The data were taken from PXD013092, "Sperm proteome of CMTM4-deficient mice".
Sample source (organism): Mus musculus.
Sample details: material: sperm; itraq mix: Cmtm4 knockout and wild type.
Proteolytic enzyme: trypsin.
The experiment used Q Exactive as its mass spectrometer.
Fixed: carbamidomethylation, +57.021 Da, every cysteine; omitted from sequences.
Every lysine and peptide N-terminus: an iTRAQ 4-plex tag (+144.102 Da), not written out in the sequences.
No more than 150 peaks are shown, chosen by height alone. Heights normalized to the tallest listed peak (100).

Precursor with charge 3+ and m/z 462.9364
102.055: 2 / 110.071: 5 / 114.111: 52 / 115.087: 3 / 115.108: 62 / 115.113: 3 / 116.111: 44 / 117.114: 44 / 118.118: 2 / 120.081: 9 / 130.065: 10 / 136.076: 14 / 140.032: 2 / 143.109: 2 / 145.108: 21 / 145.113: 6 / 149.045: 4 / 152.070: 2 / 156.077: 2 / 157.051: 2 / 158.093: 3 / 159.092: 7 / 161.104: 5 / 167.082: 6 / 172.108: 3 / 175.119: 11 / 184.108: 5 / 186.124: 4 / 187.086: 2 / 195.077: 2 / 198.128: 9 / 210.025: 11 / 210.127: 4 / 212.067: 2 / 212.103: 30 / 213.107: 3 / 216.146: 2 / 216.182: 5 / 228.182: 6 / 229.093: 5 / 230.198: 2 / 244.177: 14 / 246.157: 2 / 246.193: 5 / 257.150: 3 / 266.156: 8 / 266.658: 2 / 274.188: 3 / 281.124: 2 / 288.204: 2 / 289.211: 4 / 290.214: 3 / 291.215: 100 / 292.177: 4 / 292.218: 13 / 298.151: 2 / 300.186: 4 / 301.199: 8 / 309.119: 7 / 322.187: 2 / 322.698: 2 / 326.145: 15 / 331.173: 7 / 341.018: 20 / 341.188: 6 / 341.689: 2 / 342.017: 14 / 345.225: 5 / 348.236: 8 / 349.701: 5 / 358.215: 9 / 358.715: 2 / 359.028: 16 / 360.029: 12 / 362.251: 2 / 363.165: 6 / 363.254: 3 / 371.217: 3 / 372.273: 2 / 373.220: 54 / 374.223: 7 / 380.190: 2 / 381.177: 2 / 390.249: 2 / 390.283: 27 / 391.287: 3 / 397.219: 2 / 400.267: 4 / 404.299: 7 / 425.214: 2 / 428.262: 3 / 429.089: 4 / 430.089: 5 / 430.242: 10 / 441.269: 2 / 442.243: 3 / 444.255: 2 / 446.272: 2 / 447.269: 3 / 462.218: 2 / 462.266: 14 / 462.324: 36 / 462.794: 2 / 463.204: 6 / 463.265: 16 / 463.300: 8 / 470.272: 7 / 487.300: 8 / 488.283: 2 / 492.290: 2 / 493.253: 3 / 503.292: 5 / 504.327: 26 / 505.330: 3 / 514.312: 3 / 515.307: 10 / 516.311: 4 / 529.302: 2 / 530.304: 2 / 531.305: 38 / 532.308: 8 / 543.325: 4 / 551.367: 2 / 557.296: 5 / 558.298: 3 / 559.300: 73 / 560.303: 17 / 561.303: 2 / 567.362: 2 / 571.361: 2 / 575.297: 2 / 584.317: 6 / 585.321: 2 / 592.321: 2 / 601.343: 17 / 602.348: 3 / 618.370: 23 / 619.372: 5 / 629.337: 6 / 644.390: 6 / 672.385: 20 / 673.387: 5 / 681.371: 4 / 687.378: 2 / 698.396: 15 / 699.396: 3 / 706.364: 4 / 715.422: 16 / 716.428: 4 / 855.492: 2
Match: VEWIPNNVK - almost certain, 99%
Modified residues: only the fixed ones
Molecular formula: C59[13C]6H103N15[15N]2O16
Theoretical neutral mass: 1385.7911 Da
Explained intensity: 62%
Cleavages seen: 8 of 8
Observed mass: 1385.787 Da
Residues whose order the peaks leave open: none
Marked peaks: 102.055 (Imm-E) | 114.111 (tag reporter) | 115.108 (tag reporter) | 115.113 (tag reporter) | 116.111 (tag reporter) | 117.114 (tag reporter) | 118.118 (tag reporter iso1) | 145.108 (intact tag) | 159.092 (Imm-W) | 184.108 (internal PN-CO) | 212.103 (internal PN) | 213.107 (internal PN iso1) | 216.182 (a1) | 229.093 (internal NN) | 244.177 (b1) | 274.188 (y1-NH3) | 291.215 (y1) | 292.218 (y1 iso1) | 326.145 (internal PNN) | 345.225 (a2) | 349.701 (y5-NH3++) | 358.215 (y5++) | 358.715 (y5++ iso1) | 372.273 (y2-H2O) | 373.220 (b2) | 374.223 (b2 iso1) | 390.283 (y2) | 391.287 (y2 iso1) | 425.214 (internal PNNV) | 487.300 (y3-NH3) | 504.327 (y3) | 505.330 (y3 iso1) | 531.305 (a3) | 532.308 (a3 iso1) | 559.300 (b3) | 560.303 (b3 iso1) | 561.303 (b3 iso2) | 601.343 (y4-NH3) | 602.348 (y4-NH3 iso1) | 618.370 (y4) | 619.372 (y4 iso1) | 644.390 (a4) | 672.385 (b4) | 673.387 (b4 iso1) | 698.396 (y5-NH3) | 699.396 (y5-NH3 iso1) | 715.422 (y5) | 716.428 (y5 iso1)